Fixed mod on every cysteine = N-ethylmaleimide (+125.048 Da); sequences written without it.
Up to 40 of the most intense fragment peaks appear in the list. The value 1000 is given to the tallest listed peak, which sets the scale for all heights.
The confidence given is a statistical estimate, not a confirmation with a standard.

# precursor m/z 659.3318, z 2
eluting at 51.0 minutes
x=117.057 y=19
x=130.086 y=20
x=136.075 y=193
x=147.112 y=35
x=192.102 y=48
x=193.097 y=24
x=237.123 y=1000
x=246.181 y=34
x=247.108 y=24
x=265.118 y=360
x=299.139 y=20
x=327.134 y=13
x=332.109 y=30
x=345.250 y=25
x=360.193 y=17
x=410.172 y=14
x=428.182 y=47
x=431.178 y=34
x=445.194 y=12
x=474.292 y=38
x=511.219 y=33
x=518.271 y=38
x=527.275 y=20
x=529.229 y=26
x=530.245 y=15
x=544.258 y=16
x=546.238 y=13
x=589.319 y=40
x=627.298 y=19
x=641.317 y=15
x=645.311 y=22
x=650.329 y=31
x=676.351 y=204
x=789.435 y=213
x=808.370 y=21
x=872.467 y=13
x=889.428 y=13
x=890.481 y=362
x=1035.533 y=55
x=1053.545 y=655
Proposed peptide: TYYTLSDEVVK (confidence 0.99)
Modifications: none | Chemical formula: C60H92N12O21 | Precursor mass error: -0.7 ppm | Matched intensity: 94% | Bonds covered: 9 of 10 | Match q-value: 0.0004 | Measured neutral mass: 1316.649 Da | Order not shown by the fragments: T1-Y2
Assigned peaks:
- 130.086: y1-NH3
- 136.075: immonium Y
- 147.112: y1
- 237.123: a2
- 246.181: y2
- 247.108: b2-H2O
- 265.118: b2
- 299.139: int. YY-CO
- 327.134: int. YY
- 332.109: int. SDE
- 345.250: y3
- 410.172: b3-H2O
- 428.182: b3
- 431.178: int. SDEV
- 445.194: int. LSDE
- 474.292: y4
- 511.219: b4-H2O
- 518.271: y9-H2O++
- 527.275: y9++
- 529.229: b4
- 589.319: y5
- 650.329: prec-H2O++
- 676.351: y6
- 789.435: y7
- 872.467: y8-H2O
- 890.481: y8
- 1035.533: y9-H2O
- 1053.545: y9

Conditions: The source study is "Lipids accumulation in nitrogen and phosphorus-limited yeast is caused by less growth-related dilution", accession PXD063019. The study's record names Yarrowia lipolytica and Rhodotorula toruloides. Conditions of this sample: strain: IFO0880; material: cells; method: label-free data-dependent acquisition, Orbitrap Fusion Lumos. Enzymatic digestion was performed using trypsin. The fragments were produced by HCD.